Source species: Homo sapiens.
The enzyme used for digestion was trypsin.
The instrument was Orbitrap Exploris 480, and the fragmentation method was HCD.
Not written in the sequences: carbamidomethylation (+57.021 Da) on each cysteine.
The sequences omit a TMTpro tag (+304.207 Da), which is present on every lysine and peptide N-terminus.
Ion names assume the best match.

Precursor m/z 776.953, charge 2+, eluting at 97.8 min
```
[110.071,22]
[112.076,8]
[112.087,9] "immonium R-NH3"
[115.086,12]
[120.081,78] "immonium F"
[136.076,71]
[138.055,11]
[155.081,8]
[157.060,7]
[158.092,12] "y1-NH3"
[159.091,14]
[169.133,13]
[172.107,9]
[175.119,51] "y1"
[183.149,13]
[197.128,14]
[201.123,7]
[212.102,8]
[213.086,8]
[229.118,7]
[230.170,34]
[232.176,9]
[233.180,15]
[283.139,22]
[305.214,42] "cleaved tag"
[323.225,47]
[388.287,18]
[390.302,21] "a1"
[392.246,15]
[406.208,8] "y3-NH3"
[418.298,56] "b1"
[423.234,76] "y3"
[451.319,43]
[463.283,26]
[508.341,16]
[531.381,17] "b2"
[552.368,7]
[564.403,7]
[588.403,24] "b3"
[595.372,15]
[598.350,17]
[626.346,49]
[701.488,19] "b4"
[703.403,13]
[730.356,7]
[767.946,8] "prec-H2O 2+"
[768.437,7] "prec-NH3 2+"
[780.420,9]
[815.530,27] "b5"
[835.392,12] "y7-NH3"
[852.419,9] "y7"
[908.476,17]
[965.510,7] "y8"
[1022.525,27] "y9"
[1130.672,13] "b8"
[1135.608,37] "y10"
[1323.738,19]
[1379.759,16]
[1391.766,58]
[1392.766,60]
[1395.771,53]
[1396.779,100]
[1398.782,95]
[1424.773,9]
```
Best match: LLGINVTDFTR
Reliability: firm
Modified residues: only the fixed ones
Elemental formula: C64[13C]7H118N16[15N]2O20
Intensity explained: 35%
Bonds covered: 7 of 10
Protein: Myosin-9 (MYH9, P35579)
Taxon: Homo sapiens
Order taken from the database: V6-D8, F9-T10